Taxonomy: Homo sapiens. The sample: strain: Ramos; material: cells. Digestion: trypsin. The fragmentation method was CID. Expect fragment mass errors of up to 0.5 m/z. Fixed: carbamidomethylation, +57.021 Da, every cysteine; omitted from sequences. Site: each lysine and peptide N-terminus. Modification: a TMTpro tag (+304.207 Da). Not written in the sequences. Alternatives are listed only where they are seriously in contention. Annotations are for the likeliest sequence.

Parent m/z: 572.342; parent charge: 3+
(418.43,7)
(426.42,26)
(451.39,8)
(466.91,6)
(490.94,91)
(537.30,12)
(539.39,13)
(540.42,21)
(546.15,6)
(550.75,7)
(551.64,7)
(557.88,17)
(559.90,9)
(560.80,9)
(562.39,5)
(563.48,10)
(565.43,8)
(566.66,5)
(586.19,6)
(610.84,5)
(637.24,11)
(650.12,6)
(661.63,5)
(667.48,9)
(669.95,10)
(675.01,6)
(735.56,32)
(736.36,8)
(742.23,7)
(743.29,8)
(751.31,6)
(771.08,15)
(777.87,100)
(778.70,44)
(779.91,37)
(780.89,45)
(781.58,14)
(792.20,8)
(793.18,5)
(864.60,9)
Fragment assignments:
  418.43 b1
  426.42 y4(2+)
  490.94 y5(2+)
  539.39 y6-H2O(2+)
  735.56 b4
  736.36 b4 13C
  771.08 b8(2+)
  864.60 b5
Best hit: ITTDEMIKR
Assignment confidence: 85%
Could also be: -
PTMs: only the fixed ones
Formula: C62[13C]14H133N15[15N]4O22S
Backbone bonds with an ion: 4 of 8
Organism: Homo sapiens
Stretches of unproven order: T2-D4, M6-K8